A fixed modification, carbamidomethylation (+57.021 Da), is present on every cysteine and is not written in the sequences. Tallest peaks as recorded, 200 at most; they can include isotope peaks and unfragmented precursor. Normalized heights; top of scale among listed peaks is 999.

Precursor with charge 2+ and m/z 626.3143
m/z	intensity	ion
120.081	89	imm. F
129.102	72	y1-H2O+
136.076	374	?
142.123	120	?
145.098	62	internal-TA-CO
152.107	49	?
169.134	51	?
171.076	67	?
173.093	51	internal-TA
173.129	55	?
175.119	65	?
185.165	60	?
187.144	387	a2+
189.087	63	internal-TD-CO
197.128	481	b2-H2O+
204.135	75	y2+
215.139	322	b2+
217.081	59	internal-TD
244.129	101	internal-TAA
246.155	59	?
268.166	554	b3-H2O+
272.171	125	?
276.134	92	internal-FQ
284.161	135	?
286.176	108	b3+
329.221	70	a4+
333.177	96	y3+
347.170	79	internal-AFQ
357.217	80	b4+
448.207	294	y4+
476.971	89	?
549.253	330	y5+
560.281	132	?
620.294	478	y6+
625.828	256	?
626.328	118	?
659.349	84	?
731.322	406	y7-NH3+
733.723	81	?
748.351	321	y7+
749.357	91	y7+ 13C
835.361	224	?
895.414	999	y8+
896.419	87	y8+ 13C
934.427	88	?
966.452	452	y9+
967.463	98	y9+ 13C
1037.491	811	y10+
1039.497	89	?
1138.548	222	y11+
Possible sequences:
  LTAAFQATDEGK (confident, 99%)
Modified residues: none | Formula: C54H86N14O20 | Calculated mass: 1250.6143 Da | Error: -0.2 ppm | Intensity explained: 76% | Backbone bonds with an ion: 10 of 11 | Order not shown by the fragments: G11-K12

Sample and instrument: Protease for the digest: trypsin. Mass spectrometer Q Exactive, fragmentation HCD.